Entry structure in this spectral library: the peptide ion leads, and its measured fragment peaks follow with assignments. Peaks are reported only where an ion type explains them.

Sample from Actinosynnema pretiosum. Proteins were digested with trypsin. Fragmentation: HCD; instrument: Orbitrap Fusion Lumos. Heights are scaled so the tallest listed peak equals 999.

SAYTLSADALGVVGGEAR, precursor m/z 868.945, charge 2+
112.086(81) imm. R-NH3
131.081(141) a2
136.075(999) imm. Y
158.091(124) y1-NH3
159.076(191) b2
175.119(477) y1
214.118(65) int VGG
229.129(133) y2-NH3
244.092(161) int GGE
246.155(501) y2
258.110(77) int ADA
274.103(135) int SAD
313.188(53) int GVVG
315.129(149) int GGEA
322.138(202) b3
343.159(74) int VGGE
345.141(95) int SADA
405.176(230) b4-H2O
423.183(101) b4
472.214(96) y5-NH3
489.239(290) y5
571.287(97) y6-NH3
588.309(258) y6
687.377(84) y7
727.371(60) y8-NH3
744.398(498) y8
857.480(253) y9
928.521(595) y10
929.521(664) y10 isotope
1043.549(230) y11
1114.572(212) y12
1183.606(51) y13-H2O
1201.610(412) y13
1314.710(80) y14
Probability: 99%

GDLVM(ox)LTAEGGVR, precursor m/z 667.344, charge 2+
158.092(95) y1-NH3
173.055(30) b2
175.119(354) y1
257.159(51) y2-NH3
258.144(56) a3
274.186(34) y2
286.139(323) b3
315.128(42) int AEGG
371.203(94) y4-NH3
385.207(67) b4
388.229(349) y4
517.274(112) y5
588.307(309) y6
671.348(42) y7-H2O
672.336(43) y7-NH3
689.356(610) y7
802.441(542) y8
885.478(999) y9-CH4SO
949.467(127) y9
984.548(167) y10-CH4SO
Probability: 99%

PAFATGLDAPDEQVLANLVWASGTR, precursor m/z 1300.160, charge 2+
112.086(48) imm. R-NH3
120.080(237) imm. F
141.102(370) a2
158.091(58) y1-NH3
169.097(999) b2
175.118(162) y1
186.086(76) int AN
191.118(78) int AF-CO
212.103(96) int ATG-H2O
213.086(150) int PD
219.112(165) int AF
228.135(108) int QV
230.112(73) int ATG
298.149(67) b3-H2O
299.171(127) int LAN
302.150(84) int FAT-H2O
316.164(711) b3
320.162(70) int FAT
333.187(85) y3
342.126(270) int PDE
359.208(96) a4
387.198(273) b4
403.196(73) y4-NH3
420.220(128) y4
488.247(75) b5
491.256(199) y5
569.256(240) int PDEQV
660.313(106) y6-NH3
677.337(370) y6
776.407(237) y7
1003.526(112) y9
1074.570(237) y10
1187.648(176) y11
1286.724(121) y12
1414.773(90) y13
1525.814(88) y14-H2O
1526.790(95) y14-NH3
1543.822(193) y14
1755.873(225) y16
1826.918(147) y17
Probability: 99%

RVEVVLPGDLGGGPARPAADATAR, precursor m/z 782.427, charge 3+
112.086(174) imm. R-NH3
141.102(76) int PA-CO
155.081(111) int PG
157.108(127) y1-H2O
158.092(186) y1-NH3
169.097(115) int PA
173.091(65) int AT
175.118(675) y1
226.119(58) int GPA
229.120(198) int VE
239.149(151) b2-NH3
246.155(89) y2
256.178(80) b2
270.108(492) int PGD
328.185(183) int VEV
330.176(59) y3-NH3
357.224(65) a3
368.190(321) b3-NH3
383.195(123) int LPGD
385.221(274) b3
400.228(73) y4-H2O
418.239(957) y4
456.289(73) a4
467.261(284) b4-NH3
484.284(224) b4
555.360(188) a5
566.331(290) b5-NH3
583.357(465) b5
604.316(56) y6
668.447(275) a6
675.339(73) y7
679.408(160) b6-NH3
690.869(710) y15 2+
696.439(555) b6
755.370(79) y8-NH3
772.391(916) y8
776.749(109) parent-NH3 3+
777.083(207) parent-NH3 3+ isotope
787.441(61) b16 2+
825.420(230) y18 2+
881.960(90) y19 2+
931.501(130) y20 2+
948.511(214) b9-NH3
956.004(92) b20-NH3 2+
964.522(671) b20 2+
965.538(999) b9
981.024(87) y21 2+
1036.565(113) y22-H2O 2+
1079.565(130) y11-NH3
1095.093(92) y23 2+
1135.605(81) y12-H2O
1192.673(68) b12
1249.676(151) b13
1250.644(229) y14-NH3
Probability: 99%

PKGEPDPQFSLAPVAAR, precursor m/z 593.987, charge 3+
101.070(32) imm. Q
120.080(172) imm. F
158.091(54) y1-NH3
175.119(223) y1
257.159(30) y5 2+
268.163(69) int APV
300.164(53) y3-NH3
317.191(27) y3
339.201(29) int APVA
412.226(226) b4
416.257(28) y4
496.285(46) y5-NH3
513.315(358) y5
584.350(235) y6
606.298(27) b6-H2O
624.305(999) b6
697.433(122) y7
721.355(60) b7
759.397(73) b15-NH3 2+
784.468(226) y8
821.415(67) a8
849.417(161) b8
931.534(218) y9
1042.558(26) y10-NH3
Probability: 99%